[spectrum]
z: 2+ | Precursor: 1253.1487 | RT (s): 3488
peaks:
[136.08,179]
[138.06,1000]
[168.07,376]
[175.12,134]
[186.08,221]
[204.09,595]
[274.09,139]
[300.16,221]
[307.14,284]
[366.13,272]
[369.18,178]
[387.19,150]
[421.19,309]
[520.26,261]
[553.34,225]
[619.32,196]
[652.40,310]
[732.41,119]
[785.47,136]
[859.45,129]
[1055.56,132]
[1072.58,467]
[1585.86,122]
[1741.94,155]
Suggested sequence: ADLSYDVGVSALEIPKDIVVNC[Carbamidomethyl]K
Reliability: probable, 90%
Competing matches: nothing close
Modifications: carbamidomethylation on C22
Chemical formula: C110H181N27O37S
Theoretical neutral mass: 2504.2832 Da
Error: -0.2 ppm
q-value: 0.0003
Protein: Histidine-rich glycoprotein (hrg, A0A915VF08)
Neutral mass: 2504.283 Da
Annotated peaks: 307.14 is y2, 421.19 is y3, 520.26 is y4, 619.32 is y5, 732.41 is y6, 1072.58 is y9, 1585.86 is y14, 1741.94 is y16, 300.16 is b3, 387.19 is b4, 1055.56 is y9-NH3, 369.18 is b4-H2O, 366.13 is internal SYD, 553.34 is internal PKDIV, 652.40 is internal PKDIVV, 136.08 is imm. Y

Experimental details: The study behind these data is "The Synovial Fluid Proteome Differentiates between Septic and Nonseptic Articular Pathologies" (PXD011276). Organism: Equus caballus. Conditions of this sample: material: synovial fluid; health: healthy; collection: post mortem, abattoir; extract: ProteoMiner low-abundance protein enrichment, on-bead tryptic digest. Protease for the digest: trypsin. Instrument used: Q Exactive.